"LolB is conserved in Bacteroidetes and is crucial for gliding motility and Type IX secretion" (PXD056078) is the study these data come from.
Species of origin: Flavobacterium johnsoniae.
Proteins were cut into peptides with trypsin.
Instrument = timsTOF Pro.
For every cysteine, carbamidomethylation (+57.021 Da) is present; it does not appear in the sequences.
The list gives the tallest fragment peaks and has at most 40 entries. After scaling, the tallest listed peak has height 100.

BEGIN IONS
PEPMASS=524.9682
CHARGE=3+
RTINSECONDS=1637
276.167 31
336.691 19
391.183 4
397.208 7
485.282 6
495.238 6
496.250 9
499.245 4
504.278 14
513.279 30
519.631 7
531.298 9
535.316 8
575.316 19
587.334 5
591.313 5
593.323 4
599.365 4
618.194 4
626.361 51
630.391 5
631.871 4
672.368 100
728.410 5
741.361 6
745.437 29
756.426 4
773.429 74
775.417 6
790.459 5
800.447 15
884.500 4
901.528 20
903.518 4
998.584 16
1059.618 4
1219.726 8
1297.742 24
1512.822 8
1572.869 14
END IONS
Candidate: QRVEIFKPAIDTR
Assignment confidence: 0.99
Modifications: none
Elemental formula: C70H117N21O20
Mass error: +2.8 ppm
Bond coverage: 7 of 12
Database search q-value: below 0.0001
Taxon: Flavobacterium johnsoniae
Observed mass: 1571.883 Da
Ions assigned:
672.37	y(6)
773.43	b(6)
626.36	b(5)
276.17	y(2)
513.28	b(4)
745.44	a(6)
1297.74	b(11)
901.53	b(7)
336.69	y(6)²⁺
575.32	y(5)
998.58	b(8)
800.45	y(7)
504.28	y(4)
496.25	b(4)-NH3
535.32	b(9)²⁺
397.21	internal PAID
485.28	a(4)
884.50	b(7)-NH3